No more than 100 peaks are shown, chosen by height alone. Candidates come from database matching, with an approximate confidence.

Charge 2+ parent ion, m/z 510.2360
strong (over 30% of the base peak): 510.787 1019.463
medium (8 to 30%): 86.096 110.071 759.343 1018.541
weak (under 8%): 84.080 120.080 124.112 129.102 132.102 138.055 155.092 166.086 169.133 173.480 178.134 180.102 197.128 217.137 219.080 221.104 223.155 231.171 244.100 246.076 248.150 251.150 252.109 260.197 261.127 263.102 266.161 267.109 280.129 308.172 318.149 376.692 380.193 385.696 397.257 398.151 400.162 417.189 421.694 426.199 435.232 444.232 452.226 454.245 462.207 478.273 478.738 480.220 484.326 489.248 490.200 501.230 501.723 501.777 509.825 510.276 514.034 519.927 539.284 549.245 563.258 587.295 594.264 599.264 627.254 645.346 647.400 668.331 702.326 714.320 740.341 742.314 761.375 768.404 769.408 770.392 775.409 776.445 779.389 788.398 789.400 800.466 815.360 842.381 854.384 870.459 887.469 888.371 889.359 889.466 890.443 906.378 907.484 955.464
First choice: IM(+15.99)GDGIHNF
Confidence in the match: leaning
Close rivals: IM(+15.99)GDGLHNF (doubtful)
I/L variants: identical fragment masses.
Observed mass: 1018.457 Da
Fragment matches for the leading candidate: parent (1019.463), L/I immonium (86.096), y7 (759.343), H immonium (110.071), y8 (906.378), y3 (417.189), y8-CH4SO (842.381), b8 (854.384), b7 (740.341), b2 (261.127), y5 (587.295), F immonium (120.080), b2-CH4SO (197.128), parent-NH3++ (501.723), b6-CH4SO (539.284), y2 (280.129), y7-NH3 (742.314), y2-NH3 (263.102), y3-NH3 (400.162), b5-CH4SO (426.199), y8-NH3 (889.359), y8-H2O (888.371), b3 (318.149), y6 (702.326), parent-H2O++ (501.230), y1 (166.086), int(GIH) (308.172), b5 (490.200)

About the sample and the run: Biological source: Homo sapiens. Sample details: run type: fraction series; strain: SK-N-MC expressing HLA-A*02:01; material: cells; health: Ewing sarcoma; treatment: untreated; extract: HLA class I peptides (bb7.2 immunoprecipitation); fraction: 10. Enzyme field: none; sample not digested. Spectra from Orbitrap Fusion.